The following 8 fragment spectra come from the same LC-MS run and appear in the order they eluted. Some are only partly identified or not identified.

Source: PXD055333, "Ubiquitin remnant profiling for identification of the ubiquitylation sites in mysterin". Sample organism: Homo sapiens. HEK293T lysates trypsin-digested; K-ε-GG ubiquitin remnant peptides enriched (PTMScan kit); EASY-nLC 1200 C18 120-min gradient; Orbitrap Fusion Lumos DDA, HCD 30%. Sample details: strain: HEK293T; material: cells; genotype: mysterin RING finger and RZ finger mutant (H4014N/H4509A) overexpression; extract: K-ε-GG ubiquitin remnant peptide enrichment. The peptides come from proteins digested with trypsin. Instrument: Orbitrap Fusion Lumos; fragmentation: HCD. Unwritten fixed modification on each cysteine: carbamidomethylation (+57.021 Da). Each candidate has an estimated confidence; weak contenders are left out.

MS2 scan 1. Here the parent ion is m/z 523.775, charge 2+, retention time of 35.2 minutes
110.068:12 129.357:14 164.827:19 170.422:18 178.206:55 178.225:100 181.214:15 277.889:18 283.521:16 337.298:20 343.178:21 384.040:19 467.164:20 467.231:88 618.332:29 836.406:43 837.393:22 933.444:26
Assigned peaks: 467.23 y7++ | 836.41 y6 | 618.33 y4 | 933.44 y7
ID: IPSMSK(gg)NR, probability 90%
Taxon: Homo sapiens

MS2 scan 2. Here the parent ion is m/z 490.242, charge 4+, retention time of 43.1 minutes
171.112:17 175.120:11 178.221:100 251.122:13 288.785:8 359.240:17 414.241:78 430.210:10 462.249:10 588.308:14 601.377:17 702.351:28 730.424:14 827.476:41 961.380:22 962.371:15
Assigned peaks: 414.24 y6++ | 827.48 y6 | 171.11 b2 | 601.38 y4 | 359.24 y3 | 730.42 y5 | 175.12 y1
ID: AVAGKEEEDSDPEK(gg)ALR, probability 90%
Taxon: Homo sapiens

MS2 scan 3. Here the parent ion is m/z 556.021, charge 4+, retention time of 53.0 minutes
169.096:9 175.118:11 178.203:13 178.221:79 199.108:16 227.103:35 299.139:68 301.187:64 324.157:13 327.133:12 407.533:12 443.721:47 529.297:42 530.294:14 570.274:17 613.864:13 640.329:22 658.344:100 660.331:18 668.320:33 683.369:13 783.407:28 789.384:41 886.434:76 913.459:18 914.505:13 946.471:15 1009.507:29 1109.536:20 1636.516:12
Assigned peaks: 658.34 y6 | 886.43 y8 | 299.14 a2 | 301.19 y3 | 443.72 y8++ | 529.30 y5 | 789.38 y7 | 227.10 internal-PE | 668.32 b10++ | 640.33 y6-H2O | 1109.54 b8 | 570.27 b4 | 199.11 internal-PE-CO | 324.16 internal-PEP | 327.13 b2 | 169.10 internal-AP
ID: YYSRPK(gg)EAPEPMELDGPK, probability 90%
Taxon: Homo sapiens

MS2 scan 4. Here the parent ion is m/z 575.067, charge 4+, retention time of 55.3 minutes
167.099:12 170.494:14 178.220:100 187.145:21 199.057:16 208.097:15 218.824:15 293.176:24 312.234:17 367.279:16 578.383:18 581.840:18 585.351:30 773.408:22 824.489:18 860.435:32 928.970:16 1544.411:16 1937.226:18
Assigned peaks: 860.44 y7 | 585.35 y4 | 293.18 y4++ | 773.41 y6
ID: KVKPQPPLSDAYLSGMPAK(gg)R, probability 60%; alternatively another sequence or form, probability 40%

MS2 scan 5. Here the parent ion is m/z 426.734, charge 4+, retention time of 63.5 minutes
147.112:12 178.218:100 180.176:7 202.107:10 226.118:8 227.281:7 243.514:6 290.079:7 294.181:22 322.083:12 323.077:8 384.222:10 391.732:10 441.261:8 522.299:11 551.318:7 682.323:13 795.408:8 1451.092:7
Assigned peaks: 294.18 y2 | 682.32 y5 | 147.11 y1 | 795.41 y6 | 226.12 b2-H2O
ID: KDPNK(gg)LVLCEVFK, probability 55%; alternatively K(gg)DPNKLVLCEVFK, probability 35%
The site of the modification is ambiguous.
Taxon: Homo sapiens

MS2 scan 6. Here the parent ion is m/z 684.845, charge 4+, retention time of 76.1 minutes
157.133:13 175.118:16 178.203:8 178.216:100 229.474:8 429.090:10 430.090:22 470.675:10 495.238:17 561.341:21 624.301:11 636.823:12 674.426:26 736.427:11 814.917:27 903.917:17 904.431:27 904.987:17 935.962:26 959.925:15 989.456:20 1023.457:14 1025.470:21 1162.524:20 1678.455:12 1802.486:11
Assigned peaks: 674.43 b6 | 561.34 b5 | 1025.47 y6 | 1162.52 y7 | 903.92 y13++ | 175.12 y1 | 1023.46 y15-NH3++
ID: KGLVYIQQTDDSLIHFCWK(gg)DR, probability 90%
Taxon: Homo sapiens

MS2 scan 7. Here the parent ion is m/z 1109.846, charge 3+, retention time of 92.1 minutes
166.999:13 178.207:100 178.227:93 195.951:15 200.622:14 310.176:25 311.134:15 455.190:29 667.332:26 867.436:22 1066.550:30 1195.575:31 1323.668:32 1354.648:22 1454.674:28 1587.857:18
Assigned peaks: 1323.67 y11 | 1195.58 y10 | 1066.55 y9 | 455.19 b6-H2O | 1454.67 y12 | 667.33 y5 | 310.18 y2 | 867.44 y7 | 311.13 b4-H2O
ID: (ac)-AASGSGMAQK(gg)TWELANNMQEAQSIDEIYK, probability 90%
Taxon: Homo sapiens

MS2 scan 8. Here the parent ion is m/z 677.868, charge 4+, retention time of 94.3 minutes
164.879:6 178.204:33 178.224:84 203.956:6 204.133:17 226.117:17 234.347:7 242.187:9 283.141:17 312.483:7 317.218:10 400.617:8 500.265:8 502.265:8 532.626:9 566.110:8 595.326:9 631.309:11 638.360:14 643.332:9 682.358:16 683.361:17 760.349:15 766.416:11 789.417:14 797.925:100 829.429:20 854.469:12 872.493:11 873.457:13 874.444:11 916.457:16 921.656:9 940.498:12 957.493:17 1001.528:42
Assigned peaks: 797.93 y13++ | 1001.53 b8 | 829.43 y7 | 957.49 y8 | 283.14 internal-PGQ | 204.13 y2 | 226.12 internal-PQ | 682.36 y6 | 760.35 internal-PQYLEE | 638.36 internal-PGQLK(gg) | 789.42 y13-NH3++ | 854.47 y14++ | 766.42 internal-PGQLK(gg)Q | 872.49 b7 | 631.31 internal-PQYLE | 317.22 y3 | 595.33 y5 | 242.19 b2 | 502.27 internal-PQYL
ID: LKPQYLEELPGQLK(gg)QFSMFLGK, probability 90%
Taxon: Homo sapiens